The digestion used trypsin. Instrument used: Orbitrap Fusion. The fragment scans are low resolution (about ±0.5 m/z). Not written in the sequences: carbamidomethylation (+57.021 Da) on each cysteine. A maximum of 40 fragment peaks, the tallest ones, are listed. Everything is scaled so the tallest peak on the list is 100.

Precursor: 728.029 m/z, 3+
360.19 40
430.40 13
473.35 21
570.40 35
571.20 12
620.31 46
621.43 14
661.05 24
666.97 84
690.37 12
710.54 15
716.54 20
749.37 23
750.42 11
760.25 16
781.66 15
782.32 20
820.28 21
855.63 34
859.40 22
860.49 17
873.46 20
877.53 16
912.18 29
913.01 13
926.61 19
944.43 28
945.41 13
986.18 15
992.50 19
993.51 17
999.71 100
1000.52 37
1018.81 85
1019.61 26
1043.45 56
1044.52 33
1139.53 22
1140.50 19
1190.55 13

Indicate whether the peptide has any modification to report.
None.

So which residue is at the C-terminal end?
That is lysine (K).

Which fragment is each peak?
y17^2 999.71; b18^2 1018.81; b10 1043.45; y5 620.31; y3 360.19; y9^2 570.40; b15^2 855.63; b10 iso1 1044.52; b16^2 912.18; b9 944.43; y6 749.37; y9 1139.53; y7-18 859.40; y14^2 820.28; y4 473.35; b8 873.46; b14^2 782.32; y9 iso1 1140.50; y8 992.50; y7 877.53; y5 iso1 621.43; b9 iso1 945.41; b11 1190.55; y6 iso1 750.42

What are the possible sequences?
LAPDFEAEAVFDQEFINVK (0.99)

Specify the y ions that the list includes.
y3, y4, y5, y6, y7, y8, y9, y14 and y17.

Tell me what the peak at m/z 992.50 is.
mz=992.50; ion=y8; description=the last 8 residues (DQEFINVK), charge 1+

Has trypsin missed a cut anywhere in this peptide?
There are none.

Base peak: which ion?
Assignment for m/z 999.71: y17^2, i.e. the last 17 residues (PDFEAEAVFDQEFINVK), charge 2+.